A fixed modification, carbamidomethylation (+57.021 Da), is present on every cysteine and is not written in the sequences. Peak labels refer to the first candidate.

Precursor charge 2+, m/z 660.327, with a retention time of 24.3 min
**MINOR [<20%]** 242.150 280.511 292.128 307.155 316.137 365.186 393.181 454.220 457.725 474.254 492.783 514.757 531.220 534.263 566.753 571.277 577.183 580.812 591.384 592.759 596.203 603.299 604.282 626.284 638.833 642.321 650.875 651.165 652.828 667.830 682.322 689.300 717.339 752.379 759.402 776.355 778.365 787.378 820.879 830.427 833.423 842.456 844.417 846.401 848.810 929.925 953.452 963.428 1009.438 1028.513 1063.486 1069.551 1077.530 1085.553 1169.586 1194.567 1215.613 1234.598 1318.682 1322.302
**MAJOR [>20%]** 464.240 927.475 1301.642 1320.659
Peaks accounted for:
- y4, 474.254
- y5, 603.299
- y6, 717.339
- y7, 830.427
- y8, 927.475
- y8 2+, 464.240
- y9, 1028.513
- y9 2+, 514.757
- y10, 1085.553
- b3, 292.128
- b4, 393.181
- b8, 846.401
- y10-H2O 2+, 534.263
- a4, 365.186
Leading candidate: SFGTPLNEPAMR
Conf.: 99%
Lower-ranked matches: none in contention
Modifications: none
Molecular formula: C57H90N16O18S
Calculated monoisotopic mass: 1318.6340 Da
Share of listed intensity explained: 49%
Bond coverage: 7 of 11
Precursor neutral mass: 1318.639 Da
Specificity: one end was not made by the enzyme
Order taken from the database: S1-F2, P9-R12

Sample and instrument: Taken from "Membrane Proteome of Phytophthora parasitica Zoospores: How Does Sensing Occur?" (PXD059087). The sample was prepared from Phytophthora nicotianae. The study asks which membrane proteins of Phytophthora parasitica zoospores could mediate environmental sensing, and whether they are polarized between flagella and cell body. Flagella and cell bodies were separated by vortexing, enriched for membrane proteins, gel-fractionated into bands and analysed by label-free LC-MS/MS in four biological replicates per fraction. Sample conditions: material: zoospore flagella membrane fraction; time: zoospore stage; medium: V8 liquid medium, then 2% water agar for 7 days, zoospores released in water; extract: membrane-enriched (Mem-PER), SDS-PAGE gel band in-gel tryptic digest. The enzyme used for digestion was trypsin. Data were collected on timsTOF Pro.